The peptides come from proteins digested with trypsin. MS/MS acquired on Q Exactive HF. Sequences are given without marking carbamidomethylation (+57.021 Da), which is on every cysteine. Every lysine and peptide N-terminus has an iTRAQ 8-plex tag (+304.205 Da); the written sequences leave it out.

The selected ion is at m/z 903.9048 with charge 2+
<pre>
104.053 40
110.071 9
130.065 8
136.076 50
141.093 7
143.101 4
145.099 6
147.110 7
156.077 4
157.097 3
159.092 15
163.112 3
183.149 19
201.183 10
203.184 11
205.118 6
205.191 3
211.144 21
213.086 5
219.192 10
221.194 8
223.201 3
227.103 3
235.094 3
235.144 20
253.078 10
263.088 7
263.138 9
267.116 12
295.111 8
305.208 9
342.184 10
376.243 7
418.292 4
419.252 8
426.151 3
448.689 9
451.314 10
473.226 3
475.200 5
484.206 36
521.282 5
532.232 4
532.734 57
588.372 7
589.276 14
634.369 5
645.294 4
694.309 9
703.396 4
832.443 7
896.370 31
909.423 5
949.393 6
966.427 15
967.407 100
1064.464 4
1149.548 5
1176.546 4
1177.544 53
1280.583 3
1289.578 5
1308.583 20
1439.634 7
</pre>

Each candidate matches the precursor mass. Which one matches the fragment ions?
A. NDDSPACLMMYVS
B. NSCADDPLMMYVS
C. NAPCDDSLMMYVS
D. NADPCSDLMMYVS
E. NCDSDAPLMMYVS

Select E (NCDSDAPLMMYVS).

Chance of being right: 99%
Peak labels: y2 (205.118), b1 (419.252), b3 (694.309), b5 (896.370), b6 (967.407), b7 (1064.464), b8 (1177.544), b9 (1308.583), b10 (1439.634), b6-18 (949.393), a8 (1149.548), a9 (1280.583), internal-PL-28 (183.149), internal-PL (211.144), internal-MM-28 (235.094), internal-YV-28 (235.144), internal-MM (263.088), internal-YV (263.138), internal-MY-28 (267.116), internal-MY (295.111), internal-PLM (342.184), internal-MMY (426.151), internal-PLMM (473.226), immonium M (104.053), immonium Y (136.076)